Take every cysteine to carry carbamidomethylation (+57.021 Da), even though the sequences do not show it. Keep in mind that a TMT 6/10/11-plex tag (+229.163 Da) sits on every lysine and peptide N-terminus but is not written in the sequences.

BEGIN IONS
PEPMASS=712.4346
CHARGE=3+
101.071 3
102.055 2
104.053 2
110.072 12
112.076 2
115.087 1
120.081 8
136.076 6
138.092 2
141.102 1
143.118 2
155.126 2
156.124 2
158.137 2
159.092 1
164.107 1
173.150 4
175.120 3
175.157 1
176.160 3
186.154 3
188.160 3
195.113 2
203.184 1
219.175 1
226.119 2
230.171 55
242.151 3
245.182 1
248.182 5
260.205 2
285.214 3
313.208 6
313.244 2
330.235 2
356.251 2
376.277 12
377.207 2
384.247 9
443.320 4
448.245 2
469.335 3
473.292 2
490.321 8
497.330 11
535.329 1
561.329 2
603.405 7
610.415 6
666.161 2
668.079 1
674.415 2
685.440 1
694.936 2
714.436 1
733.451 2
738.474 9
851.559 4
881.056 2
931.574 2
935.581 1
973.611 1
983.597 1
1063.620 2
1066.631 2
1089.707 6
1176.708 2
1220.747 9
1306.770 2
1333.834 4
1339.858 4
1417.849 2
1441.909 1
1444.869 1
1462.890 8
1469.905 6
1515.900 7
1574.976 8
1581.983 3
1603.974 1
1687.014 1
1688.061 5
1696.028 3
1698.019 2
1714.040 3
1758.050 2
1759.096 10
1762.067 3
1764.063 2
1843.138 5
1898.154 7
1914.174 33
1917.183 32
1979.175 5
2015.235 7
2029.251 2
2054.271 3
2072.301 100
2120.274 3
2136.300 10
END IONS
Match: M(ox)AILQIMKELNK
Match confidence: probable, 90%
PTMs: oxidation on M1
Matched intensity: 34%
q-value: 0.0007
Protein: Transcription intermediary factor 1-beta (TRIM28, Q13263)
Peak labels:
  230.171 intact tag
  376.277 y1
  497.330 b3-CH4SO
  1759.096 y11
  384.247 b2-CH4SO
  1220.747 y6
  738.474 b5-CH4SO
  1574.976 y9
  490.321 y2
  603.405 y3
  1089.707 y5
  610.415 b4-CH4SO
  1688.061 y10
  1339.858 b8-CH4SO
  1333.834 y7
  851.559 b6-CH4SO
  1696.028 b11-CH4SO
  1581.983 b10-CH4SO
  101.071 Imm-Q
  377.207 b1
  104.053 Imm-M
  102.055 Imm-E
  561.329 b3
  473.292 y2-NH3
  674.415 b4
  448.245 b2
  1444.869 y8-NH3
  714.436 y4-H2O

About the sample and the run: Sample from Homo sapiens. Recorded for this sample: strain: iPSC line with NKX2-1 GFP and SFTPC tdTomato reporters; material: iPSC-derived alveolar epithelial type 2 cells; genotype: doxycycline-inducible KRAS G12D in AAVS1; extract: whole proteome; tmt mix: doxycycline vs vehicle. The protease here was trypsin. MS instrument: Q Exactive HF-X. The peak lists were processed by MaxQuant, which moves fragments of known charge to their 1+ m/z.